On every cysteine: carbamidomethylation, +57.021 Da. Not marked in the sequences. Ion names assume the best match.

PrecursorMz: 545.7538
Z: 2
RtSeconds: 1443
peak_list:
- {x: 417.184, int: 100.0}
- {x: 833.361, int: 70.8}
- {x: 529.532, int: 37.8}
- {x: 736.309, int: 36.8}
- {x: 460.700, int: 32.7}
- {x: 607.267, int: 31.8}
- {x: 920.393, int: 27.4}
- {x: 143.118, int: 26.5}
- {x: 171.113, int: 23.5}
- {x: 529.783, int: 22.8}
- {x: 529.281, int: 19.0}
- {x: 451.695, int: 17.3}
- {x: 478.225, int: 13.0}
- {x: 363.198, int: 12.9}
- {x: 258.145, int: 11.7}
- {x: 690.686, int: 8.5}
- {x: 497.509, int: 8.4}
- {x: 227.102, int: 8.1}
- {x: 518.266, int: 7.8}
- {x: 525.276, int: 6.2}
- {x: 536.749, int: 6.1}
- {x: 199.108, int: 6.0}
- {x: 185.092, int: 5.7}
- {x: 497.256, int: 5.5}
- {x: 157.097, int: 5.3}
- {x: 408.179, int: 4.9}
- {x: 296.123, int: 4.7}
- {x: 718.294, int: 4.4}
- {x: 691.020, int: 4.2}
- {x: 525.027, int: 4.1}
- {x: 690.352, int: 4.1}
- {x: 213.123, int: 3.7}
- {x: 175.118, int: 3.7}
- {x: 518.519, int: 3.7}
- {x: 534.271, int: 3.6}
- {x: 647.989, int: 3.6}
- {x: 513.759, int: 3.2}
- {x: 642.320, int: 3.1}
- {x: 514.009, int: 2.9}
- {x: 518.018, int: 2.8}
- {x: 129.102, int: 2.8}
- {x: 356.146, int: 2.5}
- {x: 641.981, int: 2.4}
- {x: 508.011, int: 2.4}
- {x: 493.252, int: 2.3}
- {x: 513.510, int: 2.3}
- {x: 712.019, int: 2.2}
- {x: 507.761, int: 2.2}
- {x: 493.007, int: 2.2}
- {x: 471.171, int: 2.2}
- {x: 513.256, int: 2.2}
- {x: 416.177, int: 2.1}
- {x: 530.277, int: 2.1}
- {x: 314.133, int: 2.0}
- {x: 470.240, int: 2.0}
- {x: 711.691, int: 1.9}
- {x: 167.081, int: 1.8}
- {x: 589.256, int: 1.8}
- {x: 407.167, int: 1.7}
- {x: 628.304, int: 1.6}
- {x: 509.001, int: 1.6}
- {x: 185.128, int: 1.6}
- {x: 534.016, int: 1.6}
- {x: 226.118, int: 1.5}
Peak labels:
y1 +R 175.118
y3 +ST 363.198
y4 +D 478.225
y5 +E 607.267
y6 +E 736.309
y7 +P 833.361
y7^2 417.184
y8 +S 920.393
y8^2 460.700
b2 +GL 171.113
b3 +S 258.145
y5-H2O 589.256
y6-H2O 718.294
y7-H2O^2 408.179
y8-H2O^2 451.695
a2 143.118
parent-H2O^2 536.749
int(SP-CO) 157.097
int(SP-H2O) 167.081
int(SP) 185.092
int(PE-CO) 199.108
int(PE) 227.102
int(SPE-H2O) 296.123
int(SPE) 314.133
int(PEE) 356.146
int(PEED) 471.171
Top candidate: GLSPEEDSTR, 0.99
PTMs: none
Molecular formula: C43H71N13O20
Theoretical neutral mass: 1089.4938 Da
Error: -0.7 ppm
Protein: C-type lectin domain family 12 member A (CLEC12A, Q5QGZ9)
Protein's organism: Homo sapiens
Residues the ladder does not order: G1-L2, S8-T9

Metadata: organism=Homo sapiens. Fragmentation was done with HCD.